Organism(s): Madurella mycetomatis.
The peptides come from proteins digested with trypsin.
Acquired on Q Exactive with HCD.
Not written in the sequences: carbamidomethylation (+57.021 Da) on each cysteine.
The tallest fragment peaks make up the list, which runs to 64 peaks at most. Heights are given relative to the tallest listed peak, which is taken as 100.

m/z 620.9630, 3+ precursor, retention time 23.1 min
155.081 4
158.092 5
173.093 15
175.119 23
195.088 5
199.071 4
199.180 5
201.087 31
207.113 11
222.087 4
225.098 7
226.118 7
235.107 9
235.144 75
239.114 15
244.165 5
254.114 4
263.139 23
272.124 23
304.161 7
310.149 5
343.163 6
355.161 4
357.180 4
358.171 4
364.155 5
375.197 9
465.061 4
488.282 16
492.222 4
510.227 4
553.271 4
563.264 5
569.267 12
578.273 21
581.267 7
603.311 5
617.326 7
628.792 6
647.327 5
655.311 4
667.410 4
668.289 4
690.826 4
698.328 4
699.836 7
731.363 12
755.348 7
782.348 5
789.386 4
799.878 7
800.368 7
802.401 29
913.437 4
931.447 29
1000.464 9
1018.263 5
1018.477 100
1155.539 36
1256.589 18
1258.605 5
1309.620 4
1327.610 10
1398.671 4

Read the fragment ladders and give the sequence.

With m/z 620.9630 and charge 3+, the precursor has a neutral mass of 1859.867 Da.

The y ladder begins at 19.018 (water plus a proton) and is read from the C-terminus:
y1 175.119: +156.101 = R
y2 304.161: +129.042 = E
y3 375.197: +71.036 = A
y4 488.282: +113.085 = L/I
y5 617.326: +129.044 = E
y6 731.363: +114.037 = N
y7 802.401: +71.038 = A
y8 931.447: +129.046 = E
y9 1018.477: +87.030 = S
y10 1155.539: +137.062 = H
y11 1256.589: +101.050 = T
y12 1327.610: +71.021 = A
Step from the last y ion to MH+: 533.26 = unidentified residues

These steps get as far as (533.26 Da)ATHSEANELAER, leaving the gaps open. L stands for leucine or isoleucine, which have the same mass.

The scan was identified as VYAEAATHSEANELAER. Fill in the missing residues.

The gap of 533.26 is VYAEA, calculated 533.249.
Total: 1859.865 Da calculated, 1859.867 Da from the precursor.

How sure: 99%
What each peak is:
mz,ion
155.081,int(AT-H2O)
158.092,y1-NH3
173.093,int(AT)
175.119,y1
201.087,int(AE)
207.113,int(YA-CO)
225.098,int(HS)
235.107,int(YA)
235.144,a2
239.114,int(TH)
254.114,int(AEA-H2O)
263.139,b2
272.124,int(AEA)
304.161,y2
310.149,int(ATH)
343.163,int(AEAA)
357.180,y6-H2O++
358.171,y3-NH3
375.197,y3
488.282,y4
569.267,y10-H2O++
578.273,y10++
617.326,y5
628.792,y11++
655.311,y12-H2O++
690.826,y13-H2O++
699.836,y13++
731.363,y6
755.348,y14-H2O++
799.878,y15++
802.401,y7
913.437,y8-H2O
931.447,y8
1000.464,y9-H2O
1018.477,y9
1155.539,y10
1256.589,y11
1309.620,y12-H2O
1327.610,y12
1398.671,y13